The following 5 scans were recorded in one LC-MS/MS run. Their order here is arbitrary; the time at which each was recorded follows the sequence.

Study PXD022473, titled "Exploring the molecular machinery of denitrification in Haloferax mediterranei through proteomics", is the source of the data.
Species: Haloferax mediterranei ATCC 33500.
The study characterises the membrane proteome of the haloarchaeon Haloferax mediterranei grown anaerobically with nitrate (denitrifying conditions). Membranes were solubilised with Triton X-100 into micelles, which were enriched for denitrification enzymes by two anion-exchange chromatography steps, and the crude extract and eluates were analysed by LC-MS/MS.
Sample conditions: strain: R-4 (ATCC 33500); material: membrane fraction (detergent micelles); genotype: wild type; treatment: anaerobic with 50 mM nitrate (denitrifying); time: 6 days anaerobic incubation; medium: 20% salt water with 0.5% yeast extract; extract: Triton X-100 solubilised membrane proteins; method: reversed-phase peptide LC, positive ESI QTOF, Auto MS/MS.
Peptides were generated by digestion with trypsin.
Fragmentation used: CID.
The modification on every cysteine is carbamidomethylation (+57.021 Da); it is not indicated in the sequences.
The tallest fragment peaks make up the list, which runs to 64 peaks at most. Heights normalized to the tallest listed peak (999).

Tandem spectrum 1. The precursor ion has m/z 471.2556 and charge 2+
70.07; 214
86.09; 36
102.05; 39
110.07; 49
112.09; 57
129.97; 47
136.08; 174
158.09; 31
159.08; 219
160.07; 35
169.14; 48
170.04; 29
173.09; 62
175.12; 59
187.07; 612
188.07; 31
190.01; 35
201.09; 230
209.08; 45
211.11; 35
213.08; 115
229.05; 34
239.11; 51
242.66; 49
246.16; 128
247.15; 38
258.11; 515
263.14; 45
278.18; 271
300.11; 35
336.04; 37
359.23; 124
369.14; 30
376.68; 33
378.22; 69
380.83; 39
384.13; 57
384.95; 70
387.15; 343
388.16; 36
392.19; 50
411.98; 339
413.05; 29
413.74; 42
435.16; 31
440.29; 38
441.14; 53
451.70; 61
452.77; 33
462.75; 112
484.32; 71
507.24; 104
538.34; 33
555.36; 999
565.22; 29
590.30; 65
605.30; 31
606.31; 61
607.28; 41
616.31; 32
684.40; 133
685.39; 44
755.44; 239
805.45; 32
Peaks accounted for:
y1 +R	175.12
y2 +A	246.16
y5 +PVL	555.36
y5++	278.18
y6 +E	684.40
y7 +A	755.44
y7++	378.22
y8++ +A	413.74
b2 +DA	187.07
b3 +A	258.11
b4 +E	387.15
y1-NH3	158.09
y5-NH3	538.34
b4-H2O	369.14
a2	159.08
Imm-P	70.07
Imm-L/I	86.09
Imm-E	102.05
Imm-R-NH3	112.09
Best hit: DAAEPVLAR, probability 99%
RT (min): 29.9

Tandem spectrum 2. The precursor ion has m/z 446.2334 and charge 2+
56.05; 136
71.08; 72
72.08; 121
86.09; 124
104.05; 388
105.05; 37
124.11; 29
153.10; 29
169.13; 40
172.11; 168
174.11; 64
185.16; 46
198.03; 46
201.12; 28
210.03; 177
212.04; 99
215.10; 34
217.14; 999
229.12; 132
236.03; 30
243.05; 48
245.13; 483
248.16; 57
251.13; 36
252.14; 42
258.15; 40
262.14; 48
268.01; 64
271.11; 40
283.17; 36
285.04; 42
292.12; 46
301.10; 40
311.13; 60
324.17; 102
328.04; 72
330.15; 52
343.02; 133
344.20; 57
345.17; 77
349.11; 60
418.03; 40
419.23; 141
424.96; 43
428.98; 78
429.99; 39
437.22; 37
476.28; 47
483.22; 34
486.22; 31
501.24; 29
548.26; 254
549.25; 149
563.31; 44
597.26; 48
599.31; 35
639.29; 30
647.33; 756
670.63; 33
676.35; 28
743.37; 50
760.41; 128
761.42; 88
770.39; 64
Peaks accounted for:
y2 +TK	248.16
y4 +GN	419.23
y5 +E	548.26
y6 +V	647.33
y6++	324.17
y7 +L	760.41
b2 +ML	245.13
b3 +V	344.20
y3-NH3	345.17
a2	217.14
parent-H2O++	437.22
Imm-V	72.08
Imm-L/I	86.09
Imm-M	104.05
Best hit: MLVEGNTK, probability 98%
RT (min): 20.2

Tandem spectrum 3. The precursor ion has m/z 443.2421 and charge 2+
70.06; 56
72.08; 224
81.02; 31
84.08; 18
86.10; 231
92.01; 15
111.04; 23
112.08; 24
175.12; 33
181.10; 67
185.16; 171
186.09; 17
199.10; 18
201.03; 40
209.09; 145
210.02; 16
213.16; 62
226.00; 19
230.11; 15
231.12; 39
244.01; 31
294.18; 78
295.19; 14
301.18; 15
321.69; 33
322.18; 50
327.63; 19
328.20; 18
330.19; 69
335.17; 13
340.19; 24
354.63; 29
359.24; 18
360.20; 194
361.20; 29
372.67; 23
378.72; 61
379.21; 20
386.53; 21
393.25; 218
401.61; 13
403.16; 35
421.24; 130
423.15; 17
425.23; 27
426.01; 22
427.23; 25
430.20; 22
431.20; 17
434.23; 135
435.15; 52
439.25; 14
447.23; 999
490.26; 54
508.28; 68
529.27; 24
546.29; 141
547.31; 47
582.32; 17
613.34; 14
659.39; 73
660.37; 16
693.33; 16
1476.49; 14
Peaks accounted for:
y3 +GQR	360.20
y4 +S	447.23
y5 +V	546.29
y6 +L	659.39
y6++	330.19
y7++ +P	378.72
b4	439.25
y4-NH3	430.20
y5-NH3	529.27
y6-NH3++	321.69
b2-H2O	209.09
b3-H2O	322.18
b4-H2O	421.24
b5-H2O	508.28
parent-H2O++	434.23
internal LV-CO	185.16
internal GQ	186.09
internal LV	213.16
internal PLVSGQ	582.32
Imm-P	70.06
Imm-V	72.08
Imm-L/I	86.10
Best hit: EPLVSGQR, probability 99%
RT (min): 18.4

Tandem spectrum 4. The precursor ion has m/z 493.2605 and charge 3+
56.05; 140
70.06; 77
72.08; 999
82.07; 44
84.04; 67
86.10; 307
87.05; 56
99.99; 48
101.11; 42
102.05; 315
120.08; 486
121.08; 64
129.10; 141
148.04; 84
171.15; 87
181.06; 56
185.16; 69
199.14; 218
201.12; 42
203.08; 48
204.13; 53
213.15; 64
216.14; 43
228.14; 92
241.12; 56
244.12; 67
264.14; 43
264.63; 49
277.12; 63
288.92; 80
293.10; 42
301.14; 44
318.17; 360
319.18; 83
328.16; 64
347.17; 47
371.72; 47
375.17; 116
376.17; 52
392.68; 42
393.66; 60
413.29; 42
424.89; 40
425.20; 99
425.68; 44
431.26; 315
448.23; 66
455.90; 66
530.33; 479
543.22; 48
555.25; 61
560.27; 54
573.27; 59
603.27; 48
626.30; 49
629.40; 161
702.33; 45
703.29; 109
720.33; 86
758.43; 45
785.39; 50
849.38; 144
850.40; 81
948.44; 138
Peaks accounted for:
y3 +GNK	318.17
y4 +L	431.26
y4++	216.14
y5 +V	530.33
y6 +V	629.40
y7 +E	758.43
b2 +IN	228.14
b3 +M[Oxidation]	375.17
b5 +PT	573.27
b6 +F	720.33
b7 +E	849.38
b8 +V	948.44
y1-H2O	129.10
b5-H2O	555.25
b6-H2O	702.33
a3	347.17
internal VV-CO	171.15
internal VV	199.14
internal FE	277.12
Imm-P	70.06
Imm-V	72.08
Imm-L/I	86.10
Imm-K	101.11
Imm-E	102.05
Imm-F	120.08
Imm-F isotope	121.08
Best hit: INM[Oxidation]PTFEVVLGNK, probability 99%
RT (min): 71.7

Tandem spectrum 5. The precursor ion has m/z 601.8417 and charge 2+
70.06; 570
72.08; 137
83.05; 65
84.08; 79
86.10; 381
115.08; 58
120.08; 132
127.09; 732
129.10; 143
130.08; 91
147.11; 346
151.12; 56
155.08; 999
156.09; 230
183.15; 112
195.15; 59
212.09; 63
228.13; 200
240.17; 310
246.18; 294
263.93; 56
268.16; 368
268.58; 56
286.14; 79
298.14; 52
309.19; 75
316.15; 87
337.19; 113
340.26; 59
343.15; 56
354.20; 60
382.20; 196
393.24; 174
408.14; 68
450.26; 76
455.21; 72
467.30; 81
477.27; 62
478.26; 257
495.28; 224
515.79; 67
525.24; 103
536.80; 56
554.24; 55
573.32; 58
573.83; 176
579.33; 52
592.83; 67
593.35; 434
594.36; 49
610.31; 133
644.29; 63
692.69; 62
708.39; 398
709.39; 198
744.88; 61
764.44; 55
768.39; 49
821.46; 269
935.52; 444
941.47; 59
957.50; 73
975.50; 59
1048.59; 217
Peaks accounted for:
y1 +K	147.11
y2 +V	246.18
y3 +F	393.24
y5 +SI	593.35
y6 +D	708.39
y7 +I	821.46
y8 +N	935.52
y9 +L	1048.59
y10++ +P	573.32
b2 +GP	155.08
b3 +L	268.16
b4 +N	382.20
b5 +I	495.28
b6 +D	610.31
b9 +SIF	957.50
y1-H2O	129.10
y1-NH3	130.08
y9-H2O++	515.79
b5-H2O	477.27
b5-NH3	478.26
a2	127.09
a3	240.17
parent-H2O++	592.83
internal IDS-H2O	298.14
internal IDS	316.15
Imm-P	70.06
Imm-V	72.08
Imm-L/I	86.10
Imm-F	120.08
Best hit: GPLNIDSIFVK, probability 99%
RT (min): 86.0